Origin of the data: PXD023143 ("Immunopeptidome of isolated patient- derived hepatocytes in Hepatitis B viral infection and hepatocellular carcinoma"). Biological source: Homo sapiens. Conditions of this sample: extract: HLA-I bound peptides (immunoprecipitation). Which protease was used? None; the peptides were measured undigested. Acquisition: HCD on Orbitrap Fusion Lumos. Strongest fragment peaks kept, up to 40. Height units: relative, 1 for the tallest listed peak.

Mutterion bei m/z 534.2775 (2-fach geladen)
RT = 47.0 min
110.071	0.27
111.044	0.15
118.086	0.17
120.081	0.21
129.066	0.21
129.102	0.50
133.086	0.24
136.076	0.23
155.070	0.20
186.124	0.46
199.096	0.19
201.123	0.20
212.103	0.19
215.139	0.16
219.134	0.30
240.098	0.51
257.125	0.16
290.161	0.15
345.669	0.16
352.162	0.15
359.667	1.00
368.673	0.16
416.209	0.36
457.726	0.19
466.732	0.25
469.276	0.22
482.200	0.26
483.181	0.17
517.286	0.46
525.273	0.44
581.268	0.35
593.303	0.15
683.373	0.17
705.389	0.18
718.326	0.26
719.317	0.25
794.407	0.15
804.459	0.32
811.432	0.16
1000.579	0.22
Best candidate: QQQDVHLTV (0.99)
Monoisotopic mass: 1066.5407 Da; Error: -0.3 ppm; Backbone bonds with an ion: 6 of 8; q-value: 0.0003; From protein: E3 ubiquitin-protein ligase TM129 (TMEM129, A0AVI4); Protein positions: 183-191; Residues whose order the peaks leave open: D4-V5
Peak assignments: {"y1+": 118.086, "y2+": 219.134, "y4+": 469.276, "y6+": 683.373, "y7+": 811.432, "b2+": 257.125, "b6++": 368.673, "y2-H2O+": 201.123, "y7-NH3+": 794.407, "b2-NH3+": 240.098, "b4-H2O+": 482.200, "b4-NH3+": 483.181, "b5-H2O+": 581.268, "b6-H2O+": 718.326, "b6-NH3+": 719.317, "b6-H2O++": 359.667, "b7-H2O++": 416.209, "b8-H2O++": 466.732, "parent-H2O++": 525.273, "internal LT": 215.139, "internal DVH": 352.162, "H immonium": 110.071}